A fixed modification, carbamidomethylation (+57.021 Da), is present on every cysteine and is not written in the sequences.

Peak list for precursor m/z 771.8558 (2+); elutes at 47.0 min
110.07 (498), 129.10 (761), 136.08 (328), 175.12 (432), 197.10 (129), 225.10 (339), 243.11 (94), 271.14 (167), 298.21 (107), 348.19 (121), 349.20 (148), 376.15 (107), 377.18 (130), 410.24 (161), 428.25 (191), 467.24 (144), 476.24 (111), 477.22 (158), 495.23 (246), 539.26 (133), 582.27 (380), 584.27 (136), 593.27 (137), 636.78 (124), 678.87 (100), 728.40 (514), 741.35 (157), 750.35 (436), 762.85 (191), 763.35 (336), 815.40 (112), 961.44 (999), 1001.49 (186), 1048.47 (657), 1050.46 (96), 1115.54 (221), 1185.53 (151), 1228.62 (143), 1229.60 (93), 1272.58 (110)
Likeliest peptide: [Carbamyl]-GGLSHSPQMEVSDR
Match confidence: moderate, 80%
Neutral mass: 1541.697 Da
Peaks accounted for:
961.44,y8
1048.47,y9
110.07,immonium H
175.12,y1
582.27,b6
225.10,SH internal
763.35,precursor-NH3(2+)
495.23,b5
762.85,precursor-H2O(2+)
271.14,b3
477.22,b5-H2O
1185.53,y10
467.24,a5
593.27,y10(2+)
584.27,y10-H2O(2+)
377.18,y3
197.10,SH-CO internal
636.78,y11(2+)
476.24,y4
1272.58,y11

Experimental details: The biological material was derived from Nematostella vectensis. Recorded for this sample: material: whole polyps (3 females pooled); strain: North Carolina population; treatment: control (20 °C, normal conditions). Proteins were cut into peptides with trypsin. The spectra come from Q Exactive, and fragmentation was by HCD.